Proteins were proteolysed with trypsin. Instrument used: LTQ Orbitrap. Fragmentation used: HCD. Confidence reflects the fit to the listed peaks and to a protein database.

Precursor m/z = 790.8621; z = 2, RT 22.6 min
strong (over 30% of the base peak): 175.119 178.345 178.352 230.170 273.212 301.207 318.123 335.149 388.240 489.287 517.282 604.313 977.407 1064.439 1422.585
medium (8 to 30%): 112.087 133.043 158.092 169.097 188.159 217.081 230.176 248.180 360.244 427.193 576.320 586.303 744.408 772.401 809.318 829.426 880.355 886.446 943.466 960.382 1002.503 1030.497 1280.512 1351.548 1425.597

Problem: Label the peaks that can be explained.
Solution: 112.087 = Imm-R-NH3, 133.043 = Imm-C(cam), 158.092 = y1-NH3, 169.097 = PA internal, 175.119 = y1, 217.081 = SE internal, 230.170 = whole tag, 273.212 = a1, 301.207 = b1, 318.123 = y2-NH3, 335.149 = y2, 360.244 = a2, 388.240 = b2, 427.193 = PAGGGS internal, 489.287 = a3, 517.282 = b3, 576.320 = a4, 586.303 = b4-H2O, 604.313 = b4, 744.408 = a6, 772.401 = b6, 809.318 = y8, 829.426 = b7, 880.355 = y9, 886.446 = b8, 943.466 = b9, 960.382 = y10-NH3, 977.407 = y10, 1002.503 = a10, 1030.497 = b10, 1064.439 = y11, 1280.512 = y13

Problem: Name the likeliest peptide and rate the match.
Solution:
1. (tmt)-ASESPAGGGSSEC(cam)R (prob. 0.99)